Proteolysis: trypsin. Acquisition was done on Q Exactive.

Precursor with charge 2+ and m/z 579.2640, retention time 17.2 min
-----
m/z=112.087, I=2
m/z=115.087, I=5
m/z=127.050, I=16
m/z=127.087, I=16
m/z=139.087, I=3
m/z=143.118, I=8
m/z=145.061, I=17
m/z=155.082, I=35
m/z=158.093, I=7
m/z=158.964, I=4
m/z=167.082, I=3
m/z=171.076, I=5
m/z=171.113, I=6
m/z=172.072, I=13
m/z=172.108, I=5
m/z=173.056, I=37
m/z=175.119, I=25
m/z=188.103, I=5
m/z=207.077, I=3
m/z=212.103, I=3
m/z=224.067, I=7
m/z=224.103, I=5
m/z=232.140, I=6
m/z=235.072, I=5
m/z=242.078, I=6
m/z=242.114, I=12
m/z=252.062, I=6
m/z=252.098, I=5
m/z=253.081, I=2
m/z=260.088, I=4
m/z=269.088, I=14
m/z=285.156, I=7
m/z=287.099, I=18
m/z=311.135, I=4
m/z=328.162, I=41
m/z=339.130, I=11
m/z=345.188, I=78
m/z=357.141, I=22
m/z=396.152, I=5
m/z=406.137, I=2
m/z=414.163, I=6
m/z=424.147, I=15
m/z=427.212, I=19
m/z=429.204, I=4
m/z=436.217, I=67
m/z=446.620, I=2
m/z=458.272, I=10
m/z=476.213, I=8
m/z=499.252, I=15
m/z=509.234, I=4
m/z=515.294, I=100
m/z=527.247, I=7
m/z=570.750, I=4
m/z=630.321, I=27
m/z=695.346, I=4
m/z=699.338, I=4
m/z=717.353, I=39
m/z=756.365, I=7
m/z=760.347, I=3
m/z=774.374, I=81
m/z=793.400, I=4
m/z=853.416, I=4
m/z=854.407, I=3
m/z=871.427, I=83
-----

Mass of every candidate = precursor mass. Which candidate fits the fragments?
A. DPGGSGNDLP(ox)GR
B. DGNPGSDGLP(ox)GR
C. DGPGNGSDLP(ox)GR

B, peptide DGNPGSDGLP(ox)GR.

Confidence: fairly confident, 90%
Fragment ions: 112.087 = immonium R-NH3, 127.087 = int(PG-CO), 143.118 = int(GL-CO), 145.061 = a_2, 155.082 = int(PG), 158.093 = y_1-NH3, 171.076 = int(P(ox)G), 171.113 = int(GL), 172.072 = int(GN), 173.056 = b_2, 175.119 = y_1, 212.103 = int(NP), 224.103 = int(PGS-H2O), 232.140 = y_2, 242.078 = int(GSD-H2O), 242.114 = int(PGS), 260.088 = int(GSD), 269.088 = b_3-H2O, 287.099 = b_3, 328.162 = y_3-NH3, 345.188 = y_3, 357.141 = int(PGSD), 414.163 = int(PGSDG), 424.147 = b_5-NH3, 427.212 = y_9-H2O++, 436.217 = y_9++, 458.272 = y_4, 515.294 = y_5, 527.247 = int(PGSDGL), 570.750 = precursor-NH3++, 630.321 = y_6, 699.338 = y_7-H2O, 717.353 = y_7, 756.365 = y_8-H2O, 774.374 = y_8, 853.416 = y_9-H2O, 854.407 = y_9-NH3, 871.427 = y_9